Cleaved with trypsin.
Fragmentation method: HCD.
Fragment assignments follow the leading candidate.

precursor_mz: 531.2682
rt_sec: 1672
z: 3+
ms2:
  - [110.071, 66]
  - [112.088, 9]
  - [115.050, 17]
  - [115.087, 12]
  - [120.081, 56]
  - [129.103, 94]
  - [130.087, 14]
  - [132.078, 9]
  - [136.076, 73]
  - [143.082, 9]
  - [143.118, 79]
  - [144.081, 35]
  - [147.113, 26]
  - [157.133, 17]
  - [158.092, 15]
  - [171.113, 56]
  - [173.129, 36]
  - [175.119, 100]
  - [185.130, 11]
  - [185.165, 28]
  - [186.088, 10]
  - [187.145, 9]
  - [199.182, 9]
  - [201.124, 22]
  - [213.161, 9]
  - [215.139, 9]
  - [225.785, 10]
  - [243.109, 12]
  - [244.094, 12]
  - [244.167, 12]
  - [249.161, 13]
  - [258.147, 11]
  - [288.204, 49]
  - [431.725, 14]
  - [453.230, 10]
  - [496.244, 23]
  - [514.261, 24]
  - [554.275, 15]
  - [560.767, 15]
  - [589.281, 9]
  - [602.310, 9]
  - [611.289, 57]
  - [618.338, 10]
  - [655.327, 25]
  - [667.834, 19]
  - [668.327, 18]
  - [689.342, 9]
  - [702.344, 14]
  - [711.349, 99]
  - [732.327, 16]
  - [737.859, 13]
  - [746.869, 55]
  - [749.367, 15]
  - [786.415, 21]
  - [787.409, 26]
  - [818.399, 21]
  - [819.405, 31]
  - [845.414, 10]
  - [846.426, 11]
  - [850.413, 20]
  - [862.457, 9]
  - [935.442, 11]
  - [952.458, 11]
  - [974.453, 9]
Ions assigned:
m/z 175.119: y1
m/z 431.725: y7^2
m/z 496.244: y8^2
m/z 560.767: y9^2
m/z 611.289: y10^2
m/z 667.834: y11^2
m/z 711.349: y12^2
m/z 746.869: y13^2
m/z 171.113: b2
m/z 258.147: b3
m/z 158.092: y1-NH3
m/z 732.327: y6-NH3
m/z 845.414: y7-NH3
m/z 974.453: y8-NH3
m/z 702.344: y12-H2O^2
m/z 737.859: y13-H2O^2
m/z 143.118: a2
m/z 112.088: immonium R-NH3
Best match: VASLTEELSSERDR - secure, 99%
Chemical formula: C64H110N20O27; Error: -1.4 ppm; Matched intensity: 38%; Bond coverage: 8 of 13; Precursor neutral mass: 1590.783 Da; Residues whose order the peaks leave open: L8-D13